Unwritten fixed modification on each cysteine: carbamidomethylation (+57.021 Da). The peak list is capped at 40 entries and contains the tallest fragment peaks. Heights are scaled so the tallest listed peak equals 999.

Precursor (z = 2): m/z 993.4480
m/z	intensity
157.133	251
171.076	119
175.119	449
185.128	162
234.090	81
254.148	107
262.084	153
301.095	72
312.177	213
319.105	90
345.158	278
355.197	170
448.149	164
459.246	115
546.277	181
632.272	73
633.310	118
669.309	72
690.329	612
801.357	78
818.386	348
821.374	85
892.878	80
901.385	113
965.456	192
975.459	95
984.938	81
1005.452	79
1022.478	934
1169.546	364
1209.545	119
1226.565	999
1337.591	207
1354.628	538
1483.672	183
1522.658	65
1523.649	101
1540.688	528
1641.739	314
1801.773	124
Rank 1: ALCTGEQGFGFQGSSFHR
Conf.: very high, 99%
Modifications: only the fixed ones | Elemental formula: C86H124N26O27S | Monoisotopic mass: 1984.8850 Da | Precursor error: -1.8 ppm | Organism: Phaeodactylum tricornutum | Observed mass: 1984.881 Da
Peaks accounted for: 157.133 a2, 175.119 y1, 185.128 b2, 234.090 internal CT-CO, 262.084 internal CT, 301.095 internal CTG-H2O, 312.177 y2, 319.105 internal CTG, 345.158 b3, 448.149 internal CTGE, 459.246 y3, 546.277 y4, 632.272 b6, 633.310 y5, 669.309 y12-NH3++, 690.329 y6, 801.357 y7-NH3, 818.386 y7, 821.374 y15++, 892.878 y16-NH3++, 901.385 y16++, 965.456 y8, 984.938 parent-NH3++, 1005.452 y9-NH3, 1022.478 y9, 1169.546 y10, 1209.545 y11-NH3, 1226.565 y11, 1337.591 y12-NH3, 1354.628 y12, 1483.672 y13, 1523.649 y14-NH3, 1540.688 y14, 1641.739 y15, 1801.773 y16

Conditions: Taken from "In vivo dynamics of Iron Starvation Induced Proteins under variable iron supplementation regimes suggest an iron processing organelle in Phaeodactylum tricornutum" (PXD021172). The sample under study is from Phaeodactylum tricornutum. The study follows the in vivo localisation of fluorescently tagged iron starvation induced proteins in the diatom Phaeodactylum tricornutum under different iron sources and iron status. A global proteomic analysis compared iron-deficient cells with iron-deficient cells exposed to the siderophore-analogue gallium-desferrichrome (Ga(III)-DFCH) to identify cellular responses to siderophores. Experimental condition: material: cells. The peptides come from proteins digested with trypsin. The instrument in this experiment was Q Exactive Plus.